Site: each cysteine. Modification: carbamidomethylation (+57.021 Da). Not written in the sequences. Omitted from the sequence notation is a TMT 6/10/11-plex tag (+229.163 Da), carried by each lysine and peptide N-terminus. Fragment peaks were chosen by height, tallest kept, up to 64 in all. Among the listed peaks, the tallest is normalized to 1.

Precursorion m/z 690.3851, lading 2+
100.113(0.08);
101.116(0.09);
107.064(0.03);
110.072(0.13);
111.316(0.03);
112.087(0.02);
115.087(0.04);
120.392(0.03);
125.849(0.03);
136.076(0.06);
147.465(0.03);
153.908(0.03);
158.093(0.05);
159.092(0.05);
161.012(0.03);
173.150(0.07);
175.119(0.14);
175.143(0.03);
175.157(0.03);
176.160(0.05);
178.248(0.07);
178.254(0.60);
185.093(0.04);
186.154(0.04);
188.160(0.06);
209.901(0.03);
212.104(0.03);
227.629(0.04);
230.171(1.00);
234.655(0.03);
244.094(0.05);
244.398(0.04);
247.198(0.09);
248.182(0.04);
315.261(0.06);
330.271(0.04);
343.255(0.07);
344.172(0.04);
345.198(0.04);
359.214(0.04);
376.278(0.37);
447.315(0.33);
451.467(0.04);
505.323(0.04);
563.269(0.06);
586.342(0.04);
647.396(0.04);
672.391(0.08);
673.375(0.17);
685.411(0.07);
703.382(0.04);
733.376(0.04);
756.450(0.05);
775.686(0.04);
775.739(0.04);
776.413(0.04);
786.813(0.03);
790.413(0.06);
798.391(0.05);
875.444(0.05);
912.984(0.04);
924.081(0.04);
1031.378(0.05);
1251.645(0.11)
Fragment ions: 376.278 y(1) +K; 505.323 y(2) +E; 647.396 y(4) +AA; 563.269 b(2) +W(+31.99)D; 733.376 b(4) +AV; 875.444 b(6) +AA; 159.092 imm(W); 230.171 whole tag
Sequences that fit: {"W(+31.99)DAVAAEK": "40%"}
Neutral mass: 1378.756 Da

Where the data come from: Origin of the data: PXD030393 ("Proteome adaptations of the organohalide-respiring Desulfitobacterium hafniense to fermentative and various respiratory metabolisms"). Material from Desulfitobacterium hafniense DCB-2 was analysed. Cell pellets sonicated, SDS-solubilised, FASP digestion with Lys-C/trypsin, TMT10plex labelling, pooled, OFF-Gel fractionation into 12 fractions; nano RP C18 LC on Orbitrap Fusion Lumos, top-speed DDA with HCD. Recorded for this sample: strain: DCB-2; material: cells; extract: OFF-Gel peptide fraction; fraction: 02. Proteins were digested with trypsin. Instrument and fragmentation method: Orbitrap Fusion Lumos, HCD.